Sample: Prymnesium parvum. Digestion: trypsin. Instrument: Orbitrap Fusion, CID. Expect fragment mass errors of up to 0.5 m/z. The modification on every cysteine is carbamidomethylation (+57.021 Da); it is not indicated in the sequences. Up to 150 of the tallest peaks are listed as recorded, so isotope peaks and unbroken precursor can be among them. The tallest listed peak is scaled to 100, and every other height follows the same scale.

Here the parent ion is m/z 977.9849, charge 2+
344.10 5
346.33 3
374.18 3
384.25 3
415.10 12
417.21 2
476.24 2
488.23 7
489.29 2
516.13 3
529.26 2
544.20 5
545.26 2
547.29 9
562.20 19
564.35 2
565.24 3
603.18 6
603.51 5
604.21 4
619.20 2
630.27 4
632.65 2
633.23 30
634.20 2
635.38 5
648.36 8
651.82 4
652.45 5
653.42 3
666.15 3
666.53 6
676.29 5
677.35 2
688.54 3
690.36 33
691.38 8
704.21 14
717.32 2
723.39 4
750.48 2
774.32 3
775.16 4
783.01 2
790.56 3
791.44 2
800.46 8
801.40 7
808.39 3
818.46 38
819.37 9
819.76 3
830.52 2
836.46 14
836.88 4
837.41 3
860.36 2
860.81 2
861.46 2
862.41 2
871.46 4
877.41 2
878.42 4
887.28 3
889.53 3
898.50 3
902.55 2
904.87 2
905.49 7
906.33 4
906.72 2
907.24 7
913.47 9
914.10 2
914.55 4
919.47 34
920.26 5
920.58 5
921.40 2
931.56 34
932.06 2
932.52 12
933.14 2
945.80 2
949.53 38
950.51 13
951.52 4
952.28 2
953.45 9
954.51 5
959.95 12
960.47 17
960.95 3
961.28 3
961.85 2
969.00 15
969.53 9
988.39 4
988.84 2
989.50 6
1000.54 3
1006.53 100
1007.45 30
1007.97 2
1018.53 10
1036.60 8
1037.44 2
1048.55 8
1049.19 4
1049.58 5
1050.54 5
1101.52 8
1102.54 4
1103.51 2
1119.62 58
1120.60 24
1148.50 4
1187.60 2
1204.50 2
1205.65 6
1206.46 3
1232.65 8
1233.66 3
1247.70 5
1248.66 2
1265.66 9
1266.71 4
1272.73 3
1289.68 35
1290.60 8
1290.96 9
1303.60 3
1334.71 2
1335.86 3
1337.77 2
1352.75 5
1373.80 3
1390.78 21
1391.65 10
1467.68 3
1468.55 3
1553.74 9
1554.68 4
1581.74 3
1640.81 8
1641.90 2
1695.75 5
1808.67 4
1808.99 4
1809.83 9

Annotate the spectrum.
ion	m/z
y4	488.23
y6	690.36
y7	818.46
y8	919.47
y9	1006.53
y10	1119.62
y11	1232.65
y12	1289.68
y13	1390.78
y14	1553.74
y15	1640.81
b6	565.24
b8	723.39
b9	836.46
b10	949.53
b11	1036.60
b13	1265.66
b14	1352.75
b15	1467.68
b16	1581.74
b17	1695.75
b18	1808.99
y7-H2O	800.46
y9-NH3	989.50
b5-H2O	384.25
b6-H2O	547.29
b7-H2O	648.36
b10-H2O	931.56
b11-H2O	1018.53
b13-H2O	1247.70
b14-H2O	1334.71
p-H2O 2+	969.00
y4 isotope	489.29
y6 isotope	691.38
y7 isotope	819.37
b10 isotope	950.51
y9 isotope	1007.45
b11 isotope	1037.44
y10 isotope	1120.60
y11 isotope	1233.66
b13 isotope	1266.71
y12 isotope	1290.60
y13 isotope	1391.65
b15 isotope	1468.55
y14 isotope	1554.68
y15 isotope	1641.90

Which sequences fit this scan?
{"AAATSYTGLLSTQSDNNIK": "99%"}

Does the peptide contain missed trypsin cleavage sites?
None present.

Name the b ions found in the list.
b6, b8, b9, b10, b11, b13, b14, b15, b16, b17 and b18.

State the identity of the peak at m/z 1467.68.
The peak at m/z 1467.68 comes from b15, that is, the first 15 residues (AAATSYTGLLSTQSD), charge 1+.